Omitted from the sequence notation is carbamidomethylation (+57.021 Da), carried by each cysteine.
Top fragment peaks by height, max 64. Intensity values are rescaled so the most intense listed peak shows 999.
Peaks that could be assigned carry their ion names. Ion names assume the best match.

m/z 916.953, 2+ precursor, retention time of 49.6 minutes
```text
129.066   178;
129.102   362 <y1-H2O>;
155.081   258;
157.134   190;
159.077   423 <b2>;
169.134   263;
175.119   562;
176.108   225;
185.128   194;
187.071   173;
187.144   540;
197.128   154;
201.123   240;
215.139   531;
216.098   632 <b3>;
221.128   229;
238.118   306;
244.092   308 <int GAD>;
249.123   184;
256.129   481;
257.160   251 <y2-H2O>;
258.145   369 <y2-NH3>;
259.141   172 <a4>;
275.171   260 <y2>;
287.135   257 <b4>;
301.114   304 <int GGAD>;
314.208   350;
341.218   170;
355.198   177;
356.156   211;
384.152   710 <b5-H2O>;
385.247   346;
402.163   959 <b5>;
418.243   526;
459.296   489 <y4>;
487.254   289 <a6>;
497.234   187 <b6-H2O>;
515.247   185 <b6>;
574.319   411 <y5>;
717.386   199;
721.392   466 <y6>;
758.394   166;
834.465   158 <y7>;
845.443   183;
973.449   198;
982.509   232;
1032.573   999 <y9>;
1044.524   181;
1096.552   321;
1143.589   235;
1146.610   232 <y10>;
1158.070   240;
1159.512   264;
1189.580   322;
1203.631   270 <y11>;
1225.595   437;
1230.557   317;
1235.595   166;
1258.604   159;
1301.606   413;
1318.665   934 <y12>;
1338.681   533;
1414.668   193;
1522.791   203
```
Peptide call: TGGADIDGNPTLFDAIQK - strong, 90%
Modified residues: none
Molecular formula: C79H125N21O29
Monoisotopic mass: 1831.8952 Da
Share of listed intensity explained: 46%
Backbone bonds with an ion: 13 of 17

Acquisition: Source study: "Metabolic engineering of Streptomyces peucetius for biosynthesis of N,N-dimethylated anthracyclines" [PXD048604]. Source species: Streptomyces peucetius subsp. caesius. The peptides result from digestion with trypsin. The instrument in this experiment was Q Exactive HF; ions were fragmented by HCD.